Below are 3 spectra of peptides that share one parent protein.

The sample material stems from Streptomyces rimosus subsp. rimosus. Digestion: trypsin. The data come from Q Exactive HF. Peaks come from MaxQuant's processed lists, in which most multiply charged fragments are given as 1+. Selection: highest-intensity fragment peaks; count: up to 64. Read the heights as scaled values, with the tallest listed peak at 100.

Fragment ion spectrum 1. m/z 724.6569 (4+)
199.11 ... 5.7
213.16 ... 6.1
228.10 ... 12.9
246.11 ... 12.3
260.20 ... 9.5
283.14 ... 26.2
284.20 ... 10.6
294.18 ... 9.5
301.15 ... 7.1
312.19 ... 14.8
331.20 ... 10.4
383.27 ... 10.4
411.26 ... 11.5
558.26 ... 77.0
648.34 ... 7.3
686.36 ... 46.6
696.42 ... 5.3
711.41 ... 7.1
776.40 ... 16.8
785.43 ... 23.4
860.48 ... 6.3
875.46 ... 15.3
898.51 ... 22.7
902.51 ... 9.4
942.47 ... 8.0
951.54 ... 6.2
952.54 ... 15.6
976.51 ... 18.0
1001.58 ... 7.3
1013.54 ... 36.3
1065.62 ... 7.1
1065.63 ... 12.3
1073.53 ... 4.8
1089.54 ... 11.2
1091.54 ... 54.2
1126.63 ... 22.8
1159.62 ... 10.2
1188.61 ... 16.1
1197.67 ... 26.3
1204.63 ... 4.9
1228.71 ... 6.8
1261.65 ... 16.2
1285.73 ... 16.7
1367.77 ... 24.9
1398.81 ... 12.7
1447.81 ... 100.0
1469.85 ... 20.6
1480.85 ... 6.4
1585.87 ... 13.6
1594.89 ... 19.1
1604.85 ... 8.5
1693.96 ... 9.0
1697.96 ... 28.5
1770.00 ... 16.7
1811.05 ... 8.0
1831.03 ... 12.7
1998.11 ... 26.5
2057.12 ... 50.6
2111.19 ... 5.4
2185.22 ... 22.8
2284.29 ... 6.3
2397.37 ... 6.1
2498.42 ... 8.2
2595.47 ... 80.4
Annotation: 558.26 is y5; 686.36 is y6; 785.43 is y7; 898.51 is y8; 1013.54 is y9; 1126.63 is y10; 1197.67 is y11; 1367.77 is y13; 1480.85 is y14; 1594.89 is y15; 1693.96 is y16; 1831.03 is y17; 2057.12 is y19; 2185.22 is y20; 2284.29 is y21; 2397.37 is y22; 2498.42 is y23; 2595.47 is y24; 301.15 is b3; 711.41 is b7; 1585.87 is b15; 1770.00 is b17; 1998.11 is b19; 2111.19 is b20; 283.14 is b3-H2O; 199.11 is PT internal; 213.16 is LV internal; 284.20 is LGL internal; 294.18 is PTL-H2O internal; 312.19 is PTL internal; 411.26 is PTLV internal
Assignment: DGKPTLVKPEHVNLGLAIDLVKPNGDR
ID confidence: firm

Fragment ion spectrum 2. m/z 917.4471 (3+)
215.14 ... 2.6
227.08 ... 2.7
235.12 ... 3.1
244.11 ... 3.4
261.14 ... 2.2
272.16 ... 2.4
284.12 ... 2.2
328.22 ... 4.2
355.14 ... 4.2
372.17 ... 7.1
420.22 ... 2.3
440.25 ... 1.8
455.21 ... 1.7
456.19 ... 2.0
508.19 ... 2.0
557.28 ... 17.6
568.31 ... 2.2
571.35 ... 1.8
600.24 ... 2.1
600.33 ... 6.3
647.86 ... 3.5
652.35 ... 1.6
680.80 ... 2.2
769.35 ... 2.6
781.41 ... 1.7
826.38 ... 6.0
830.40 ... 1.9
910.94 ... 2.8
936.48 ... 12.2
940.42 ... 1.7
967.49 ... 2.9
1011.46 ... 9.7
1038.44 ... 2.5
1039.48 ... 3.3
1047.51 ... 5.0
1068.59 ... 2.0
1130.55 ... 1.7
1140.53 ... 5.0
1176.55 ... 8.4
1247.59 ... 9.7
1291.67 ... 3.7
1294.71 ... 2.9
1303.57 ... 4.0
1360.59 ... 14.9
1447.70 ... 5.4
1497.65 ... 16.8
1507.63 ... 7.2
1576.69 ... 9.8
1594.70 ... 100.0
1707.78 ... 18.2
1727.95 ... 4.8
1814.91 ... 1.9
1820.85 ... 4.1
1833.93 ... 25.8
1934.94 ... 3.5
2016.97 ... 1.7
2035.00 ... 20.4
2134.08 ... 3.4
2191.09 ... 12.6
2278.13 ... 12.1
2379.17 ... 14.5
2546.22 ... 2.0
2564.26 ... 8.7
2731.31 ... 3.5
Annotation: 420.22 is y4; 557.28 is y5; 826.38 is y8; 1011.46 is y10; 1303.57 is y12; 1360.59 is y13; 680.80 is y13++; 1497.65 is y14; 1594.70 is y15; 1707.78 is y16; 910.94 is y17++; 967.49 is y18++; 2035.00 is y19; 2134.08 is y20; 2191.09 is y21; 2278.13 is y22; 2379.17 is y23; 2564.26 is y25; 244.11 is b2; 372.17 is b3; 1576.69 is y15-H2O; 2016.97 is y19-H2O; 2546.22 is y25-H2O; 355.14 is b3-NH3; 455.21 is b4-H2O; 456.19 is b4-NH3; 600.24 is b6-NH3; 215.14 is TL internal; 235.12 is PH internal; 328.22 is TLL internal
Assignment: WGQTSGVTLLLPHGYEGQGPDHSSAR
ID confidence: firm

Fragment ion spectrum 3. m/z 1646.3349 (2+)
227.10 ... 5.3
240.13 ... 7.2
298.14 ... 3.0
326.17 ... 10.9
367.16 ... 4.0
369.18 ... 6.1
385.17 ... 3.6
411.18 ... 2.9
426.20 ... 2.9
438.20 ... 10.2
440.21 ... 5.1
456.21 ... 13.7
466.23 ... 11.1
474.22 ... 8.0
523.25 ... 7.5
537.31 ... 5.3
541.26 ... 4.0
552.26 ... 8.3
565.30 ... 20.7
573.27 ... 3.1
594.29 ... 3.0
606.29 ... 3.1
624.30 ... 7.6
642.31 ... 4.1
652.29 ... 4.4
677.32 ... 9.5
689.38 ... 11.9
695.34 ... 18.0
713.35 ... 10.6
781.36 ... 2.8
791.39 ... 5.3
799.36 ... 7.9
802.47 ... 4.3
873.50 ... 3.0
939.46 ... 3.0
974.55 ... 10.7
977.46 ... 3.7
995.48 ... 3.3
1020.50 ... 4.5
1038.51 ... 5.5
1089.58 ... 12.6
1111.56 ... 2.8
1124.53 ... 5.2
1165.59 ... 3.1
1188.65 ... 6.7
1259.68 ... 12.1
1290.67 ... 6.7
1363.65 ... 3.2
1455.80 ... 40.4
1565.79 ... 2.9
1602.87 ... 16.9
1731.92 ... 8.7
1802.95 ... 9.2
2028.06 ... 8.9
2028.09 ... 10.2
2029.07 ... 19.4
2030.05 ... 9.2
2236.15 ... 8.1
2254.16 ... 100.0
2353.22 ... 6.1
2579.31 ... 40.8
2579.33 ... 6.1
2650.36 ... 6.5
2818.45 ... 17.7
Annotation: 689.38 is y6; 802.47 is y7; 873.50 is y8; 974.55 is y9; 1089.58 is y10; 1188.65 is y11; 1259.68 is y12; 1455.80 is y14; 1602.87 is y15; 1731.92 is y16; 1802.95 is y17; 2028.06 is y19; 2254.16 is y21; 2353.22 is y22; 2579.33 is y24; 2650.36 is y25; 2818.45 is y27; 474.22 is b5; 642.31 is b7; 713.35 is b8; 1038.51 is b11; 2236.15 is y21-H2O; 385.17 is b4-H2O; 456.21 is b5-H2O; 624.30 is b7-H2O; 695.34 is b8-H2O; 1020.50 is b11-H2O; 227.10 is PE internal; 240.13 is APA internal; 298.14 is APE internal; 326.17 is PEV internal; 369.18 is AAPE internal; 426.20 is EPQA internal; 466.23 is PAAPE internal; 523.25 is PEPQA internal; 552.26 is PEVPE internal; 565.30 is PAAPEV internal; 573.27 is PQAEF internal; 652.29 is PEPQAE internal; 2029.07 is y19 isotope
Assignment: EATTAPAAPEVPEPQAEFPVAVDTAISQEVVK
ID confidence: firm

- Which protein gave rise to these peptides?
  Multifunctional 2-oxoglutarate metabolism enzyme (kgd, A0ABY3YYC2).

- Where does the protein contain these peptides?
  DGKPTLVKPEHVNLGLAIDLVKPNGDR (245-271), EATTAPAAPEVPEPQAEFPVAVDTAISQEVVK (867-898), WGQTSGVTLLLPHGYEGQGPDHSSAR (1050-1075).

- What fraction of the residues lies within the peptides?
  The peptides cover 85 of the 1281 residues, i.e. 7%.